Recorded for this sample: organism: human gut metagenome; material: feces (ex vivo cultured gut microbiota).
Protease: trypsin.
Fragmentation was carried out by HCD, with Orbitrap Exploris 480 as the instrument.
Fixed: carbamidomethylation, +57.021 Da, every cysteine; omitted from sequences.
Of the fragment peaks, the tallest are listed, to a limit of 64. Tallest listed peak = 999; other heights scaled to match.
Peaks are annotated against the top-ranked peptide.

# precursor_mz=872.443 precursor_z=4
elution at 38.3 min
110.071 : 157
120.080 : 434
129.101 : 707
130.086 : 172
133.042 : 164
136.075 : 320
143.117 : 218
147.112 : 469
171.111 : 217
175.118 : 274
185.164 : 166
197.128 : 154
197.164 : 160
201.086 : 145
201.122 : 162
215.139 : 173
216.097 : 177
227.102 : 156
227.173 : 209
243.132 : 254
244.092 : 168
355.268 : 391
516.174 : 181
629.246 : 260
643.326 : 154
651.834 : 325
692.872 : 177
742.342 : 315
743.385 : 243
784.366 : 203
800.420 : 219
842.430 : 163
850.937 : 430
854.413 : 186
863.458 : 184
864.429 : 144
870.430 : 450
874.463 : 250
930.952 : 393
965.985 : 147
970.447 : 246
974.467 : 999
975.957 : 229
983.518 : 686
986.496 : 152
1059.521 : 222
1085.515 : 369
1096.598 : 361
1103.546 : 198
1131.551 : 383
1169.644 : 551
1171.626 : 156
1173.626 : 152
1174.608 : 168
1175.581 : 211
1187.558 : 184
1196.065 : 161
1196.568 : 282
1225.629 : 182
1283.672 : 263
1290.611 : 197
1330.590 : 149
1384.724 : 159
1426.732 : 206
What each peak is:
147.112: y1 +K
1169.644: y10
1283.672: y11 +N
1384.724: y12 +T
692.872: y12 2+
743.385: y13 2+ +T
800.420: y14 2+ +N
850.937: y15 2+ +T
930.952: y16 2+ +C
974.467: y17 2+ +S
1059.521: y19 2+ +GL
1131.551: y21 2+ +GS
1196.065: y22 2+ +E
355.268: b3 +KLL
870.430: b7
983.518: b8 +I
1096.598: b9 +I
1225.629: b10 +E
1426.732: b13 +GSG
129.101: y1-H2O
130.086: y1-NH3
842.430: y15-NH3 2+
1187.558: y22-NH3 2+
143.117: int(GL-CO)
171.111: int(GL)
201.086: int(EA)
201.122: int(LS)
215.139: int(EI-CO)
216.097: int(TN)
227.102: int(PE)
227.173: int(LL)
243.132: int(EI)
516.174: int(PECE)
742.342: int(PECEII)
133.042: Imm-C(cam)
1196.568: y22 2+ iso1
Peptide call: KLLPECEIIEGSGLSCTNTTNPEIVREEAVK [99%]
Mods: only the fixed ones | Chemical formula: C147H248N40O53S2 | Monoisotopic mass: 3485.7382 Da | Matched intensity: 65% | Cleavages seen: 16 of 30 | Precursor neutral mass: 3485.743 Da | Residues the ladder does not order: K1-L3, P4-E7, G11-S12, P22-V30